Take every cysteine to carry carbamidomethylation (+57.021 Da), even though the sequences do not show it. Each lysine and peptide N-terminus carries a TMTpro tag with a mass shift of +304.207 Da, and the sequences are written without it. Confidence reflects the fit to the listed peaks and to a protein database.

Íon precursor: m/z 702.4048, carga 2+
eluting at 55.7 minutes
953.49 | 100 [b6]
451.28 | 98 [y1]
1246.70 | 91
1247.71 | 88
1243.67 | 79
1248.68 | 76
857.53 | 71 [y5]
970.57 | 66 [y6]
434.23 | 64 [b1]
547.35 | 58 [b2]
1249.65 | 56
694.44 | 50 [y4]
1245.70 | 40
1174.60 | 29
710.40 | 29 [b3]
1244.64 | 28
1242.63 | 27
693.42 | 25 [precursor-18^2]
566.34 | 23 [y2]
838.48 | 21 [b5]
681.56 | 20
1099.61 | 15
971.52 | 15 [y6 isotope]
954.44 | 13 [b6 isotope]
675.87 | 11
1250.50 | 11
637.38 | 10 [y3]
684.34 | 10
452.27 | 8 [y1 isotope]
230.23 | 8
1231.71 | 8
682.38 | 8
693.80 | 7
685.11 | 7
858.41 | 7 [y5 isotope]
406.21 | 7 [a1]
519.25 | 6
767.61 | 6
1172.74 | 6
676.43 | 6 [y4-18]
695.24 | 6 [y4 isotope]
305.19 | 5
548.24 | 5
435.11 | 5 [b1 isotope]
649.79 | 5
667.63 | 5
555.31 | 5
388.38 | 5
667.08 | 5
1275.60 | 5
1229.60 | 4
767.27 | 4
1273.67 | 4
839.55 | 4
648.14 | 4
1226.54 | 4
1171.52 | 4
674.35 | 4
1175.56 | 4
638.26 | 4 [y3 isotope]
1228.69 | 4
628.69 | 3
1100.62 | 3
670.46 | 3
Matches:
  EIYGADK (prob. 0.99)
Molecular formula: C51[13C]14H104N10[15N]4O19 | Bonds covered: 6 of 6 | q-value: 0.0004 | From protein: Dihydrolipoyl dehydrogenase (KY5_2165, A0A291Q6R6) | Position in protein: 363-369 | Organism: Streptomyces formicae | Residues whose order the peaks leave open: none

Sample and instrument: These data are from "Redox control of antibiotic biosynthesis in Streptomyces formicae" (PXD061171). Sample source (organism): Streptomyces formicae. Digestion was done with trypsin. Setup: Orbitrap Eclipse, CID. Fragment masses are of low resolution, good to about 0.5 m/z.